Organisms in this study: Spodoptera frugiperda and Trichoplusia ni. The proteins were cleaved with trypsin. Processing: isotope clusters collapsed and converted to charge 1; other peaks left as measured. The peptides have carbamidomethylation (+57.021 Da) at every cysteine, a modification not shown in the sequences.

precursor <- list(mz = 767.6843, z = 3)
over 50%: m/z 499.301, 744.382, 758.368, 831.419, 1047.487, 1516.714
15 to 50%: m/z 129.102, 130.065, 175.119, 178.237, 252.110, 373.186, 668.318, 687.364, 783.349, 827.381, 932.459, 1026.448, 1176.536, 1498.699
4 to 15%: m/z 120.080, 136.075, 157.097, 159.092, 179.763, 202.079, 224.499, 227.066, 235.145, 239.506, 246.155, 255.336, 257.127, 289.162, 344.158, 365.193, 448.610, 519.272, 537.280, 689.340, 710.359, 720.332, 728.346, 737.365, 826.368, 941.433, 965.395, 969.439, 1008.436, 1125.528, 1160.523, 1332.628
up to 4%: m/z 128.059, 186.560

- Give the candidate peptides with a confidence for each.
  - NHLTAMN[Deamidated]WGVEDTSGGMPLNR: 99%

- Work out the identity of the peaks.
  129.10,internal-GV-CO
157.10,internal-GV
159.09,imm(W)
175.12,y1
252.11,b2
289.16,y2
365.19,b3
499.30,y4
519.27,b5-H2O
537.28,b5
668.32,b6
687.36,y6
744.38,y7
783.35,b7
831.42,y8
932.46,y9
941.43,a8
969.44,b8
1008.44,b9-H2O
1026.45,b9
1047.49,y10
1125.53,b10
1176.54,y11
1332.63,y13

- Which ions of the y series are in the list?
  y1, y2, y4, y6, y7, y8, y9, y10, y11 and y13.

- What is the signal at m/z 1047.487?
  The peak at m/z 1047.487 is assigned to y10, which represents the last 10 residues (DTSGGMPLNR), charge 1+.

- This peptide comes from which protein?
  Galectin (LOC113507075, A0A7E5WXZ8, Trichoplusia ni), residues 71 to 91.

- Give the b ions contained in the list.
  b2, b3, b5, b6, b7, b8, b9 and b10.